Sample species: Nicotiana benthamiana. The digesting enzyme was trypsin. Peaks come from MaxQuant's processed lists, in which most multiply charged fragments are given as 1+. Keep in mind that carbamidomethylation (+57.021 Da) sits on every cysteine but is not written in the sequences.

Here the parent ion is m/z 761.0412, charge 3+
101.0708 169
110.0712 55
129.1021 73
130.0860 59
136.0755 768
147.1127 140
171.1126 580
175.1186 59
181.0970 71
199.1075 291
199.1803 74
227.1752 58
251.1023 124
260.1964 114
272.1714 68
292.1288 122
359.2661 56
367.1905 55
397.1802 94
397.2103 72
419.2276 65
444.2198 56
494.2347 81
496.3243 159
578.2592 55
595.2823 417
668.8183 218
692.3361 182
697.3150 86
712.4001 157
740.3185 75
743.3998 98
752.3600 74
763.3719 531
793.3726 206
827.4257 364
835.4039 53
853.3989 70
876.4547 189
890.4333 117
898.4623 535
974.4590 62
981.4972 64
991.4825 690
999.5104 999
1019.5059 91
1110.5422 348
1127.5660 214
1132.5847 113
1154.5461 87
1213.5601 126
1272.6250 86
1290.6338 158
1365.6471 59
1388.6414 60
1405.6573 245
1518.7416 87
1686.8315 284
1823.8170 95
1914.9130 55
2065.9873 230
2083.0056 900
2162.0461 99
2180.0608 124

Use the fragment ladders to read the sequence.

Neutral precursor mass: 2280.102 Da, from m/z 761.0412 at charge 3+.

y series, C-terminal residue first, counted from water plus a proton (19.018):
y1 147.1127: +128.0949 = K
y2 260.1964: +113.0837 = L/I
y3 359.2661: +99.0697 = V
y4 496.3243: +137.0582 = H
y6 712.4001: +216.0758 = a gap consistent with D + T, or E + S
y7 827.4257: +115.0256 = D
y8 898.4623: +71.0366 = A
y9 999.5104: +101.0481 = T
y10 1127.5660: +128.0556 = Q
y11 1290.6338: +163.0678 = Y
y12 1405.6573: +115.0235 = D
y13 1518.7416: +113.0843 = L/I
y15 1686.8315: +168.0899 = a gap consistent with A + P
y17 1914.9130: +228.0815 = a gap consistent with M + P, or N + N
y19 2083.0056: +168.0926 = a gap consistent with A + P
y20 2180.0608: +97.0552 = P
Gap from the last y ion to MH+: 101.05 = T

With a proton (1.007) as the starting point, the b ladder from the N-terminus reads:
b2 199.1075: +198.1002 = a gap consistent with P + T
b 595.2823: +396.1748 = residues left unassigned
b 692.3361: +97.0538 = P
b 763.3719: +71.0358 = A
b 876.4547: +113.0828 = L/I
b 991.4825: +115.0278 = D
b 1154.5461: +163.0636 = Y

Reading, N- to C-terminus: TP[168.0926][228.0815]PALDYQTAD[216.0758]HVLK (unresolved stretches are given as masses). Mass does not tell L from I, so L stands for either.

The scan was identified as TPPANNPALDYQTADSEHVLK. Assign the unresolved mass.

PA accounts for the 168.0926 gap (calc. 168.090).
NN accounts for the 228.0815 gap (calc. 228.086).
SE accounts for the 216.0758 gap (calc. 216.075).
Its calculated mass is 2280.102 Da, and the precursor gives 2280.102.

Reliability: confident, 99%
Ion assignments:
101.0708 → imm. Q
110.0712 → imm. H
129.1021 → y(1)-18
130.0860 → y(1)-17
136.0755 → imm. Y
147.1127 → y(1)
171.1126 → a(2)
181.0970 → b(2)-18
199.1075 → b(2)
260.1964 → y(2)
292.1288 → internal YQ
359.2661 → y(3)
397.1802 → internal PANN
397.2103 → internal PALD
494.2347 → internal PPANN
496.3243 → y(4)
578.2592 → b(6)-17
595.2823 → b(6)
692.3361 → b(7)
712.4001 → y(6)
763.3719 → b(8)
827.4257 → y(7)
835.4039 → y(15)-17^2
876.4547 → b(9)
898.4623 → y(8)
974.4590 → b(10)-17
981.4972 → y(9)-18
991.4825 → b(10)
999.5104 → y(9)
1110.5422 → y(10)-17
1127.5660 → y(10)
1154.5461 → b(11)
1272.6250 → y(11)-18
1290.6338 → y(11)
1365.6471 → b(13)-18
1388.6414 → y(12)-17
1405.6573 → y(12)
1518.7416 → y(13)
1686.8315 → y(15)
1914.9130 → y(17)
2065.9873 → y(19)-17
2083.0056 → y(19)
2162.0461 → y(20)-18
2180.0608 → y(20)